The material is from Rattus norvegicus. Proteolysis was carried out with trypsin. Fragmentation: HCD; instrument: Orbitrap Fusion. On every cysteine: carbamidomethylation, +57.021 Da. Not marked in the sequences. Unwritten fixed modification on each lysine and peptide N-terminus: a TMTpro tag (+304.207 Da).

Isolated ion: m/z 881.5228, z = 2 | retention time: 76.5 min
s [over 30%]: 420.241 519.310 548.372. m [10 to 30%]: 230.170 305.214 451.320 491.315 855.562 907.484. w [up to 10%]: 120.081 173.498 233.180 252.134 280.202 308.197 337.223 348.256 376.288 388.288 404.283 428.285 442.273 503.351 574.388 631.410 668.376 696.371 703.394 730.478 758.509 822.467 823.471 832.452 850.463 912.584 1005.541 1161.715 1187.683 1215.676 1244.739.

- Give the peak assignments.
  451.320	y_1 +K
548.372	y_2 +P
758.509	y_4 +PI
855.562	y_5 +P
428.285	y_5++
912.584	y_6 +G
420.241	b_1 +D
519.310	b_2 +V
703.394	b_4 +PS
850.463	b_5 +F
907.484	b_6 +G
832.452	b_5-H2O
491.315	a_2
822.467	a_5
252.134	GPP internal
308.197	PPI internal
120.081	imm. F
305.214	cleaved tag
823.471	a_5 iso1

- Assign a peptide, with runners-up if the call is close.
  DVPSFGPPIPK - confident, 99%

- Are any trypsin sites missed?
  There are none.

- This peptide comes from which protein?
  Signal-induced proliferation-associated 1-like protein 1 (Sipa1l1, O35412), residues 799 to 809; it is shared, with other genes numbering 1.

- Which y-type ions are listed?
  y1, y2, y4, y5 and y6.

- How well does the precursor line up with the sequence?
  The calculated value is m/z 881.5234, and the resulting error is -0.7 ppm.